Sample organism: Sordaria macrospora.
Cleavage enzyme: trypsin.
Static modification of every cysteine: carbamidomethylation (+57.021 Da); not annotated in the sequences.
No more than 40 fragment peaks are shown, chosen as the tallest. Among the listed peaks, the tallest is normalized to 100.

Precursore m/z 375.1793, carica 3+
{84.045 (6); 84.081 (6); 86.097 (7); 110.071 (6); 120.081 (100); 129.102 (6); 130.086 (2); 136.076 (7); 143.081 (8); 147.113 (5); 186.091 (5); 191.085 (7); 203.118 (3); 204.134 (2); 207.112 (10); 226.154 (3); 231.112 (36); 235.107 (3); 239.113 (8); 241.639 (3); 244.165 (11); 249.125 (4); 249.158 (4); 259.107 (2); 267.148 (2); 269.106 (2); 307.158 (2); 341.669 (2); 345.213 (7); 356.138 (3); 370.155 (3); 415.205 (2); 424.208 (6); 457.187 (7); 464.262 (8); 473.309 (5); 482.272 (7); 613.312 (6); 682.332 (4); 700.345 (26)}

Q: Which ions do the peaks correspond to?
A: imm(F) 120.081; y6 700.345; y2 244.165; internal-FS-CO 207.112; internal-HT 239.113; y4-H2O 464.262; y4 482.272; internal-SMHT 457.187; y3 345.213; y5 613.312; imm(H) 110.071; imm(K-NH3) 84.081; y7(2+) 424.208; y1-H2O 129.102; imm(E-H2O) 84.045; y1 147.113; a2 249.125; y6-H2O 682.332; y4(2+) 241.639; internal-MHT 370.155; internal-SMH 356.138; internal-FS 235.107; y2-H2O 226.154; y1-NH3 130.086; y6-H2O(2+) 341.669; y5(2+) 307.158; internal-MH 269.106; b2-H2O 259.107; y7-H2O(2+) 415.205

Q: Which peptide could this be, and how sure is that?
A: EFFSMHTPK 99%

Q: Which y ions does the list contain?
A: y1, y2, y3, y4, y5, y6 and y7.

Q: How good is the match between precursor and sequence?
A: The mass error is -0.7 ppm, as the calculated m/z is 375.1795.

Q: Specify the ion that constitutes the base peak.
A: Ion: imm(F). m/z: 120.081. Corresponds to the immonium ion of phenylalanine.

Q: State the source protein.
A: Uncharacterized protein (SMACR_07760, A0A8S8ZPT6), residues 224 to 232.